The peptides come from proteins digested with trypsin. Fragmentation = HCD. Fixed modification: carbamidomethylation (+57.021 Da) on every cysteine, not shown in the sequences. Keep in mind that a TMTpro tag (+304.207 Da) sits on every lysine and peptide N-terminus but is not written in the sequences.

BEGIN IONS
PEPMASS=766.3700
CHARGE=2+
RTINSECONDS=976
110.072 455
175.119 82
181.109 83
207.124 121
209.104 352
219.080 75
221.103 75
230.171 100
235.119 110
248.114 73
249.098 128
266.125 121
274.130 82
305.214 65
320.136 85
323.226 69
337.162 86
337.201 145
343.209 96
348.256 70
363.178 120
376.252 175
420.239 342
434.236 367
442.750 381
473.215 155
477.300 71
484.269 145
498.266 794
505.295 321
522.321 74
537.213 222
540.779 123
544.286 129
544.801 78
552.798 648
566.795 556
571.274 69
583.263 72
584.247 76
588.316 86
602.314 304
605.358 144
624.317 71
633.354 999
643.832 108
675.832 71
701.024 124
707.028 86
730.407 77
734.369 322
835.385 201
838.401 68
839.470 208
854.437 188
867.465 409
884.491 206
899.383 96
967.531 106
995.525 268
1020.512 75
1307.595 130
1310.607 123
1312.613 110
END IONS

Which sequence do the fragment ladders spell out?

The precursor appears at m/z 766.3700 with charge 2+; its neutral mass is 1530.725 Da.

b series, N-terminal residue first, counted from a proton (1.007):
b1 376.252: +375.245 = A with the terminal +304.21
b2 505.295: +129.043 = E
b3 633.354: +128.059 = Q
b4 730.407: +97.053 = P
b5 867.465: +137.058 = H
b6 995.525: +128.060 = Q
What is left from the last b ion to MH+ less water: 518.20 = an unresolved gap

The steps fix AEQPHQ[518.20 Da], where a mass stands for residues that they leave open.

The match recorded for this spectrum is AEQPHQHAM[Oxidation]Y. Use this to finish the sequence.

- HAM[Oxidation]Y: calculated 518.195, observed 518.20
The peptide's calculated mass is 1530.721 Da.

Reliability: high, 99%
Peak identities:
110.07,imm(H)
181.11,int HA-CO
207.12,int PH-CO
209.10,int HA
219.08,int AM[Oxidation]
235.12,int PH
266.13,int HQ
305.21,whole tag
337.16,int QHA
348.26,a1
363.18,int QPH
376.25,b1
434.24,b5 2+
473.22,y4-CH4SO
477.30,a2
498.27,b6 2+
505.30,b2
537.21,y4
566.80,b7 2+
571.27,int PHQHA
602.31,b8 2+
605.36,a3
633.35,b3
675.83,b9 2+
730.41,b4
734.37,precursor-CH4SO 2+
835.39,y7-CH4SO
839.47,a5
867.47,b5
899.38,y7
967.53,a6
995.53,b6